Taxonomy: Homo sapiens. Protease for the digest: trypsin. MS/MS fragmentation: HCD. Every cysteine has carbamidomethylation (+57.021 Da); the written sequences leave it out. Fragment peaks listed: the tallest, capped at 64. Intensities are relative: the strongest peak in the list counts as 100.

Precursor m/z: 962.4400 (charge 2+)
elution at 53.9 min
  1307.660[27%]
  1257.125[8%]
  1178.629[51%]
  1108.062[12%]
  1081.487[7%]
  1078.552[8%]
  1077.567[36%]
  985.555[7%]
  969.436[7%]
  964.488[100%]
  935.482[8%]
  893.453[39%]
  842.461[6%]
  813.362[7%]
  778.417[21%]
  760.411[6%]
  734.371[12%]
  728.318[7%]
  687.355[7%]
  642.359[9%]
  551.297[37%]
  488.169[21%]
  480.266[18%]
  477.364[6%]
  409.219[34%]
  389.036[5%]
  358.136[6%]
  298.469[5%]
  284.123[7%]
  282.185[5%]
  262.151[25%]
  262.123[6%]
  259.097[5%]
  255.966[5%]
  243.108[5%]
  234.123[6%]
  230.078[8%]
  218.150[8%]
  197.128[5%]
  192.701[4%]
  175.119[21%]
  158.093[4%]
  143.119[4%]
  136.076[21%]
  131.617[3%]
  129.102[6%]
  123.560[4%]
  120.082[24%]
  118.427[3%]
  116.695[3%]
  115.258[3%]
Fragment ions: {"175.119": "y1", "262.151": "y2", "409.219": "y3", "480.266": "y4", "551.297": "y5", "778.417": "y7", "893.453": "y8", "964.488": "y9", "1077.567": "y10", "1178.629": "y11", "1307.660": "y12", "488.169": "b5", "158.093": "y1-NH3", "760.411": "y7-H2O", "230.078": "internal ND", "243.108": "internal GAN", "358.136": "internal GAND", "120.082": "immonium F"}
Peptide: [+43.0058]-SGANDEETLADNIAAFSR (secure, 99%)
PTMs: carbamylation on the N-terminus
Calculated monoisotopic mass: 1922.8606 Da
Mass error: +2.5 ppm
Protein match: 2-Hydroxyacid oxidase 1 (HAO1, Q9UJM8)
Protein positions: 29-46
Species: Homo sapiens
Neutral mass: 1922.865 Da
Order not fixed by the main ion series: S1-D5, N12-I13